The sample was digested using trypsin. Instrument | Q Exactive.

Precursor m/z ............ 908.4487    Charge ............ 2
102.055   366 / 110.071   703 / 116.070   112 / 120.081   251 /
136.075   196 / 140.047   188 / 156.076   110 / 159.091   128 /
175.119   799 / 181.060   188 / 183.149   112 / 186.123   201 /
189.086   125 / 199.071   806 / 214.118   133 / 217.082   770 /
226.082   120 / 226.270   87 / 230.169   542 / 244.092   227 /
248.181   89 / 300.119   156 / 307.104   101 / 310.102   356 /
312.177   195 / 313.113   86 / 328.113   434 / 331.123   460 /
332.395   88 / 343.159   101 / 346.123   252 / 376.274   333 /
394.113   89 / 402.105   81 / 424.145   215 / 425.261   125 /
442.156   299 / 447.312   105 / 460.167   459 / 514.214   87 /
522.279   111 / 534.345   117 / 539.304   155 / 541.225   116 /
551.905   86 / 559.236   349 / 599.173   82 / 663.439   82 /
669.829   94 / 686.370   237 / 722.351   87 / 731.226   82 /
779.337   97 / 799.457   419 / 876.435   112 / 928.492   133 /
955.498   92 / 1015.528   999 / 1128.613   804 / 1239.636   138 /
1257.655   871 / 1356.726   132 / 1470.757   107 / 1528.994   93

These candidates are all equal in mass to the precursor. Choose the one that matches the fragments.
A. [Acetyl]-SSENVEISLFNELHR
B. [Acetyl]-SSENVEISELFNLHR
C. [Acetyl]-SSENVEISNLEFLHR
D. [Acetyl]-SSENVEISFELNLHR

B - [Acetyl]-SSENVEISELFNLHR.

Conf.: 0.99
Interpreted peaks:
175.119 → y1
312.177 → y2
425.261 → y3
539.304 → y4
686.370 → y5
799.457 → y6
928.492 → y7
1015.528 → y8
1128.613 → y9
1257.655 → y10
1356.726 → y11
1470.757 → y12
217.082 → b2
346.123 → b3
460.167 → b4
559.236 → b5
522.279 → y4-NH3
1239.636 → y10-H2O
199.071 → b2-H2O
328.113 → b3-H2O
442.156 → b4-H2O
541.225 → b5-H2O
102.055 → a1
189.086 → a2
186.123 → internal NV-CO
214.118 → internal NV
226.082 → internal EN-H2O
244.092 → internal EN
313.113 → internal SEN-H2O
331.123 → internal SEN
343.159 → internal ENV
110.071 → immonium H
120.081 → immonium F